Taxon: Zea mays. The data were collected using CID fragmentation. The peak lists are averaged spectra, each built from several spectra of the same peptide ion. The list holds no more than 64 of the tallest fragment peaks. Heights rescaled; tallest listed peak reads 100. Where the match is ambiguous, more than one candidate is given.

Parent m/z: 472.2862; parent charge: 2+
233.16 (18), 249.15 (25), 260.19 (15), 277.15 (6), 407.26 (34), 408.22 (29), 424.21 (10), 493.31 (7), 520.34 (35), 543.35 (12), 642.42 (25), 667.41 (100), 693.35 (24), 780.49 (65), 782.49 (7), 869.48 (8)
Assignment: YLFIFLK, 0.99
Modified residues: none; Elemental formula: C51H74N8O9; Monoisotopic mass: 942.5579 Da; Matched intensity: 76%; Backbone bonds with an ion: 5 of 6
Marked peaks: 249.15 a2; 260.19 y2; 277.15 b2; 407.26 y3; 408.22 FIF internal; 424.21 b3; 520.34 y4; 667.41 y5; 780.49 y6